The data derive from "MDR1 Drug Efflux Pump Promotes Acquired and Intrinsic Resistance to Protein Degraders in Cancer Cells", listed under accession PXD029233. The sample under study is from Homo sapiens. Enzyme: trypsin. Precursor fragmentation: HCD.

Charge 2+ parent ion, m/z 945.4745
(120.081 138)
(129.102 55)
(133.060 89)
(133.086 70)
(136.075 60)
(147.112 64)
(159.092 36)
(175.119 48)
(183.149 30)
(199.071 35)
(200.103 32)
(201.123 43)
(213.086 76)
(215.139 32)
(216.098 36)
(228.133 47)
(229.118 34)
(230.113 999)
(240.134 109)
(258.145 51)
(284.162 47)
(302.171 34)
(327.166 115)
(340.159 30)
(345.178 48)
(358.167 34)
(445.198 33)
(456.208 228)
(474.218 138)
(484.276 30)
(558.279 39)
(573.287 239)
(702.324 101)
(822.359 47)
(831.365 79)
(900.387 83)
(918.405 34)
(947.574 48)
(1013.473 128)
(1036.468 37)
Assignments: 133.060 [y1]; 201.123 [int(LS)]; 213.086 [y2-NH3]; 215.139 [int(TL)]; 216.098 [int(SQ)]; 229.118 [int(EV)]; 230.113 [y2]; 240.134 [b2-H2O]; 258.145 [b2]; 284.162 [int(IST-H2O)]; 302.171 [int(IST)]; 327.166 [b3-H2O]; 340.159 [y3-H2O]; 345.178 [b3]; 358.167 [y3]; 445.198 [y4]; 456.208 [b4-H2O]; 474.218 [b4]; 558.279 [y5]; 573.287 [b5]; 702.324 [b6]; 831.365 [b7]; 900.387 [b8-H2O]; 918.405 [b8]; 1013.473 [b9-H2O]
Putative peptide: [Carbamyl]-TLSEVEESISTLISQPN 0.90
Modifications: carbamylation on the N-terminus | Formula: C79H132N20O33 | Monoisotopic mass: 1888.9266 Da | Error: +4.2 ppm | Matched intensity: 79% | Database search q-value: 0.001 | Stretches of unproven order: T1-L2, I9-L12